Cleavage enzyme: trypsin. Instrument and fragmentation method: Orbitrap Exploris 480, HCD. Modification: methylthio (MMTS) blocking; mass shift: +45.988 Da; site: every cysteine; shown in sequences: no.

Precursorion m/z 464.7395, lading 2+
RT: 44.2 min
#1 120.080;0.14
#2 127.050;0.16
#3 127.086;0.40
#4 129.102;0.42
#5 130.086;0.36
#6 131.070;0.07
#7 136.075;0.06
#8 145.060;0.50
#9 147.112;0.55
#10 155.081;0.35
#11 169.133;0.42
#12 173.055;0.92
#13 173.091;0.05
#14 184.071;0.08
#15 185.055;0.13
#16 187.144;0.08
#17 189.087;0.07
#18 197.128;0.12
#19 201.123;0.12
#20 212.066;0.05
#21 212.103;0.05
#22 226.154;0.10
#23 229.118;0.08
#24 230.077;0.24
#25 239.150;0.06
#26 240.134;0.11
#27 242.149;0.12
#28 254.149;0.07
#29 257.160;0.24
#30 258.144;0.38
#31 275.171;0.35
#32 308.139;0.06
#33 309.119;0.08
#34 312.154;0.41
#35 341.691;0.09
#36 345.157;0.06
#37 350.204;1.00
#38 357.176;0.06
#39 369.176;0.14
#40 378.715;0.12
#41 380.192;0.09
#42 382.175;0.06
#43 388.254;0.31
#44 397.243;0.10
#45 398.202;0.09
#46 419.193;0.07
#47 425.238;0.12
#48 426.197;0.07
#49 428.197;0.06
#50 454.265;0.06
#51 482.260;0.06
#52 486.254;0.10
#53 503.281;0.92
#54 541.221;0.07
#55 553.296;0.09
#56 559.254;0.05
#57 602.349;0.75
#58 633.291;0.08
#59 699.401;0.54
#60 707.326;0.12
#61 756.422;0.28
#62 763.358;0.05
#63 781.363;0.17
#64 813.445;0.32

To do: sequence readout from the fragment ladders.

Charge 2+ and m/z 464.7395 put the neutral mass of the precursor at 927.464 Da.

For the y series, read from the C-terminus and start from water plus a proton (19.018):
y1 147.112: +128.094 = K
y2 275.171: +128.059 = Q
y3 388.254: +113.083 = L/I
y4 503.281: +115.027 = D
y5 602.349: +99.068 = V
y6 699.401: +97.052 = P
y7 756.422: +57.021 = G
y8 813.445: +57.023 = G
Beyond the last y ion, up to the whole peptide (MH+): 115.03 = tentatively D

From a start of one proton (1.007), the b ions read from the N-terminal end:
b2 173.055: +172.048 = a gap that could be D + G
b3 230.077: +57.022 = G
b5 426.197: +196.120 = a gap that could be P + V
b6 541.221: +115.024 = D
Subtracting water and the last b ion from MH+: 369.24 = a stretch of undetermined residues

Combined: (115.03 Da)GGPVDLQK. These steps give only the mass of each gap. Any L could be I.

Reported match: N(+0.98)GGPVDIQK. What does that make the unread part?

115.03 = N(+0.98) (calculated 115.027)
Total: 927.466 Da calculated, 927.464 Da from the precursor.

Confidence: confident
Fragment annotation: y1 147.11, y2 275.17, y3 388.25, y4 503.28, y5 602.35, y6 699.40, y6²⁺ 350.20, y7 756.42, y7²⁺ 378.72, y8 813.45, b2 173.06, b3 230.08, b5 426.20, b6 541.22, y1-H2O 129.10, y1-NH3 130.09, y2-H2O 257.16, y2-NH3 258.14, y4-NH3 486.25, y6-NH3²⁺ 341.69, b3-H2O 212.07, b4-H2O 309.12, a2 145.06, a5 398.20, int(GP-CO) 127.09, int(GP) 155.08, int(PV-CO) 169.13, int(PV) 197.13, int(DI-CO) 201.12, int(GGP) 212.10, int(DI) 229.12, int(IQ) 242.15, int(GPV) 254.15, int(PVD) 312.15, int(DIQ) 357.18, int(GPVD) 369.18, int(PVDI) 425.24, int(PVDIQ) 553.30